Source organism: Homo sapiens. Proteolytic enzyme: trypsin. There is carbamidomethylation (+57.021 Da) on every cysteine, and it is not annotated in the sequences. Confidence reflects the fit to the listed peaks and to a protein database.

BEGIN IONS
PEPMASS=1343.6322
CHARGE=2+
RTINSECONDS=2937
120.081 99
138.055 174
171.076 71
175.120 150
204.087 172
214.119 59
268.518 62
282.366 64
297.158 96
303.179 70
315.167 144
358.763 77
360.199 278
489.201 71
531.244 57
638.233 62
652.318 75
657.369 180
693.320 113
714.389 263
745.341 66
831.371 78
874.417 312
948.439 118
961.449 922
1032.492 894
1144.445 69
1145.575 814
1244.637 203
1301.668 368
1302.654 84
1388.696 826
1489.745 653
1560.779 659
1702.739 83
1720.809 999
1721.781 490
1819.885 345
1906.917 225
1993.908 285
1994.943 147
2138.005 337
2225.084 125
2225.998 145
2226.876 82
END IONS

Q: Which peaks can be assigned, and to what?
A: 175.120 y1; 303.179 y3; 360.199 y4; 657.369 y7; 714.389 y8; 874.417 y9; 961.449 y10; 1032.492 y11; 1145.575 y12; 1244.637 y13; 1301.668 y14; 1388.696 y15; 1489.745 y16; 1560.779 y17; 1720.809 y18; 1819.885 y19; 1906.917 y20; 2138.005 y23; 214.119 b3; 315.167 b4; 693.320 b8; 297.158 b4-H2O; 948.439 b11-H2O; 120.081 immonium F

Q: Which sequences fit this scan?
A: GGVTFSGSSSVCATSGVLASCGPSLGGAR (99%)

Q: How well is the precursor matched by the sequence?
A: Calculated m/z 1343.6316 implies an error of +0.4 ppm.